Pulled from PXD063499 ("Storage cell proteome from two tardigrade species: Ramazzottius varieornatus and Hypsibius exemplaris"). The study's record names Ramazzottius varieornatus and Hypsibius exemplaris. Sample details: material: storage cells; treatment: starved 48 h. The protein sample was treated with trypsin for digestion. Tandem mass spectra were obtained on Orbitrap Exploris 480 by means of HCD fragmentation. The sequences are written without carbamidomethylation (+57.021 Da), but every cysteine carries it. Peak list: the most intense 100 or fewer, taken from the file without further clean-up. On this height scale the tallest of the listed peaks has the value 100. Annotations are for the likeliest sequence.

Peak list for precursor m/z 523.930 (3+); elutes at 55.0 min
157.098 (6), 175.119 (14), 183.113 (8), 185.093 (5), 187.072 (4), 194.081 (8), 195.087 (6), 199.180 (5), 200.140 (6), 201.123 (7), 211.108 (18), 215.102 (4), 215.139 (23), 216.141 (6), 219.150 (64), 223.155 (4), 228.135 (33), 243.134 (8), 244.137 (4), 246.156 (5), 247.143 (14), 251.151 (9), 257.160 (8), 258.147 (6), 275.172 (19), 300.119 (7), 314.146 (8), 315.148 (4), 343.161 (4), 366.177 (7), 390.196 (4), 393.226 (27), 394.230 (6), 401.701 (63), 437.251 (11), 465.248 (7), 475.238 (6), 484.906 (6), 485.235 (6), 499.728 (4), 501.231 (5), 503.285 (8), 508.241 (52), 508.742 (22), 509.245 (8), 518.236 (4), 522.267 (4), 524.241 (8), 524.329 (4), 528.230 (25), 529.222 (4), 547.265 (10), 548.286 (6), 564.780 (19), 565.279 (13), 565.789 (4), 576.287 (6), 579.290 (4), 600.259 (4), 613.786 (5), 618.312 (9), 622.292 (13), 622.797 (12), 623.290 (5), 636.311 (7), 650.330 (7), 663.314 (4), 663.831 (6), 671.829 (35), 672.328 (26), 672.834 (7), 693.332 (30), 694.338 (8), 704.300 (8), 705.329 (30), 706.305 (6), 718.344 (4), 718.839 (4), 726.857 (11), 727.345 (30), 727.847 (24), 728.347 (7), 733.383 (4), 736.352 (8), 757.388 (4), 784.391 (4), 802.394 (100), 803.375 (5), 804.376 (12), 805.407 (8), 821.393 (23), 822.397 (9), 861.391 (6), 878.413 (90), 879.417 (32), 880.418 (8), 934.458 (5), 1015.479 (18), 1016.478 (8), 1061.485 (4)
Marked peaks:
y1: 175.119
internal-AD: 187.072
internal-HG: 195.087
a2: 200.140
b2-17: 211.108
internal-VD: 215.102
internal-LH-28: 223.155
b2: 228.135
y2: 246.156
internal-LH: 251.151
internal-QGGA: 314.146
internal-QVD: 343.161
internal-DLH: 366.177
y3: 393.226
y3 iso1: 394.230
internal-VDLH: 465.248
y10-17^2: 499.728
y10^2: 508.241
y10^2 iso1: 508.742
y10^2 iso2: 509.245
y11^2: 564.780
y11^2 iso1: 565.279
y5: 579.290
y12-17^2: 613.786
y12^2: 622.292
y12^2 iso1: 622.797
y6: 636.311
y13-17^2: 663.314
y13^2: 671.829
y13^2 iso1: 672.328
y13^2 iso2: 672.834
y7: 693.332
y7 iso1: 694.338
y14-18^2: 726.857
y14-17^2: 727.345
y14-17^2 iso1: 727.847
y14-17^2 iso2: 728.347
y8-18: 803.375
y8: 821.393
y8 iso1: 822.397
y9-17: 861.391
y9: 878.413
y9 iso1: 879.417
y9 iso2: 880.418
y10: 1015.479
y10 iso1: 1016.478
Best hit: VQVDLHGQGGADFAR
Conf.: almost certain, 99%
Molecular formula: C67H104N22O22
Calculated mass: 1568.7696 Da
Matched intensity: 53%
Cleavages seen: 12 of 14
Protein: Vitellogenin domain-containing protein (RvY_01091-1, A0A1D1UL60)
Position in protein: 1987-2001
Protein's organism: Ramazzottius varieornatus
Residues the ladder does not order: V1-Q2, A11-D12